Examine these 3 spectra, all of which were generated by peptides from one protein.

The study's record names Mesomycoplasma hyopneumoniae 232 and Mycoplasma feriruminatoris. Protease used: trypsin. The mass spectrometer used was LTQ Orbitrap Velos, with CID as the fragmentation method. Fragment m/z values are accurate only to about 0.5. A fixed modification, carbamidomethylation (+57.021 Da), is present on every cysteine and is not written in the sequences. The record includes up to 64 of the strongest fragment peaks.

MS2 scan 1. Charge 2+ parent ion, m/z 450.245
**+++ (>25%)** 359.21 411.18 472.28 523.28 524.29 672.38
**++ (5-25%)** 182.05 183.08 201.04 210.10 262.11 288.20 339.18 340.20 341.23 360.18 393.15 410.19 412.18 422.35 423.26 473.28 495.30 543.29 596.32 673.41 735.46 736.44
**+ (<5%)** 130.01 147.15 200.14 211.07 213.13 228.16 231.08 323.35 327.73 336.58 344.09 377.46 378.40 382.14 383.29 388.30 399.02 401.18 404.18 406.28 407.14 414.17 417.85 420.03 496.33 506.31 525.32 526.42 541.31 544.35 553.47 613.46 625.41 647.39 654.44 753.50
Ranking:
* QVEALPDK, almost certain
Matched peaks: 147.15 y_1 +K | 262.11 y_2 +D | 359.21 y_3 +P | 472.28 y_4 +L | 543.29 y_5 +A | 672.38 y_6 +E | 228.16 b_2 +QV | 541.31 b_5 +EAL | 654.44 y_6-H2O | 210.10 b_2-H2O | 339.18 b_3-H2O | 340.20 b_3-NH3 | 410.19 b_4-H2O | 411.18 b_4-NH3 | 523.28 b_5-H2O | 524.29 b_5-NH3 | 735.46 b_7-H2O | 200.14 a_2 | 360.18 y_3 13C | 412.18 b_4-NH3 13C | 473.28 y_4 13C | 544.35 y_5 13C | 673.41 y_6 13C

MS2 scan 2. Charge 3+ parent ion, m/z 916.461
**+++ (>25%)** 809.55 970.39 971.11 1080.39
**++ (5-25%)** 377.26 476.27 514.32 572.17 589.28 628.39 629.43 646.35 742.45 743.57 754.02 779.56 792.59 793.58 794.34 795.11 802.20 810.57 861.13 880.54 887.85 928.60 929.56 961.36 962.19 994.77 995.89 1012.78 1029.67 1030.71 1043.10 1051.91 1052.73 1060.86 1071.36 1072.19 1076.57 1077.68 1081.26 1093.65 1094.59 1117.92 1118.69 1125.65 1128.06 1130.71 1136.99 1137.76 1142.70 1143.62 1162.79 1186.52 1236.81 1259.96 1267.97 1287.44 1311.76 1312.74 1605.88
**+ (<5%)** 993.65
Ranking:
* NVYVLGYPGIDGGNSVLTWNNPIER, almost certain
Matched peaks: 514.32 y_4 | 628.39 y_5 +N | 742.45 y_6 +N | 928.60 y_7 +W | 1029.67 y_8 +T | 1142.70 y_9 +L | 572.17 y_9^2+ | 970.39 y_18^2+ | 1080.39 y_20^2+ +GY | 1136.99 y_21^2+ +L | 1186.52 y_22^2+ +V | 1267.97 y_23^2+ +Y | 377.26 b_3 +NVY | 476.27 b_4 +V | 589.28 b_5 +L | 646.35 b_6 +G | 809.55 b_7 +Y | 1076.57 b_10 +PGI | 754.02 b_15^2+ | 1605.88 b_16 +V | 1060.86 b_20^2+ | 1117.92 b_21^2+ +N | 1287.44 b_24^2+ +PIE | 1125.65 y_9-NH3 | 1311.76 y_11-NH3 | 1071.36 y_20-H2O^2+ | 994.77 b_19-H2O^2+ | 1051.91 y_19^2+ or b_20-H2O^2+ | 743.57 y_6 13C | 810.57 b_7 13C | 929.56 y_7 13C | 1030.71 y_8 13C | 1077.68 b_10 13C | 1143.62 y_9 13C

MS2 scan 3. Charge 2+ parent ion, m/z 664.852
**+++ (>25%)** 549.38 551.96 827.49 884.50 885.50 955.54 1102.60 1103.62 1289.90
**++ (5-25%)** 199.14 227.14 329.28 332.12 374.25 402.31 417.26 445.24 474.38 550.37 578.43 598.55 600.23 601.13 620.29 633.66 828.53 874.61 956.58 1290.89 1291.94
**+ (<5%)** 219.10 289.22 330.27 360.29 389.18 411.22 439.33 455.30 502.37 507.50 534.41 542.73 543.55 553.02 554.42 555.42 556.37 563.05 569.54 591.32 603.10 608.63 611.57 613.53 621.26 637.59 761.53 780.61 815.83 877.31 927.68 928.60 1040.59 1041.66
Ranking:
* LIFAGYDFINR, almost certain
Matched peaks: 289.22 y_2 +NR | 402.31 y_3 +I | 549.38 y_4 +F | 827.49 y_6 +YD | 884.50 y_7 +G | 955.54 y_8 +A | 1102.60 y_9 +F | 551.96 y_9^2+ | 227.14 b_2 +LI | 374.25 b_3 +F | 445.24 b_4 +A | 502.37 b_5 +G | 1040.59 b_9 | 199.14 a_2 | 417.26 a_4 | 474.38 a_5 | 550.37 y_4 13C | 828.53 y_6 13C | 885.50 y_7 13C | 956.58 y_8 13C | 1041.66 b_9 13C | 1103.62 y_9 13C

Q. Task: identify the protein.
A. DUF31 domain-containing protein (mhp650, Q5ZZQ7, Mesomycoplasma hyopneumoniae).

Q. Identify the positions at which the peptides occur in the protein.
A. QVEALPDK (74-81), LIFAGYDFINR (281-291), NVYVLGYPGIDGGNSVLTWNNPIER (417-441).

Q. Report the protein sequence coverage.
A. Residue count: 44 covered of 602 total (7%).